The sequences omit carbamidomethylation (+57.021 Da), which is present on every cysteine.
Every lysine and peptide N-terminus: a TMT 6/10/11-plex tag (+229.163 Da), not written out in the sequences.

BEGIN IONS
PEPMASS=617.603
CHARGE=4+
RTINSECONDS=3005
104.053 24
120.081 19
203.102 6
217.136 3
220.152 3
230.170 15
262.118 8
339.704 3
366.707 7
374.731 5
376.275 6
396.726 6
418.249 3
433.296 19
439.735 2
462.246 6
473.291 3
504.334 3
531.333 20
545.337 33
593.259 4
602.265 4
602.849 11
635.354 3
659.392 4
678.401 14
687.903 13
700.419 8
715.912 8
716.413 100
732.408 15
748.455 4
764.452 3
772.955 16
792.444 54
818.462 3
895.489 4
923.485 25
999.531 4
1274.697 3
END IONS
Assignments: 104.053 (Imm-M), 120.081 (Imm-F), 230.170 (whole tag), 262.118 (int(FN)), 366.707 (y5++), 376.275 (y1), 418.249 (b2), 433.296 (y2), 473.291 (int(DK)), 531.333 (b3), 545.337 (y6++), 602.849 (y7++), 635.354 (y4), 659.392 (y8++), 678.401 (b4), 687.903 (y9++), 716.413 (y10++), 732.408 (y5), 764.452 (a5), 772.955 (y11++), 792.444 (b5), 895.489 (y13++), 923.485 (b6)
Leading candidate: STLFNMIGGLDKPSDGK
Assignment confidence: 99%
Modifications: only the fixed ones; Chemical formula: C101[13C]12H186N23[15N]3O32S; Bond coverage: 14 of 16; Protein: ABC transporter ATP-binding protein (DQK91_08405, A0A6P1ZKI8); Organism: Oceanidesulfovibrio marinus

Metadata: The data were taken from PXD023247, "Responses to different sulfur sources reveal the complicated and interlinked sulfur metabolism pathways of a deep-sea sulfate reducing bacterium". The biological source of the sample is Oceanidesulfovibrio marinus. Experimental condition: run type: fraction series; strain: CS1; material: cells. Protein cleavage by trypsin. Data were collected with HCD fragmentation on Q Exactive Plus.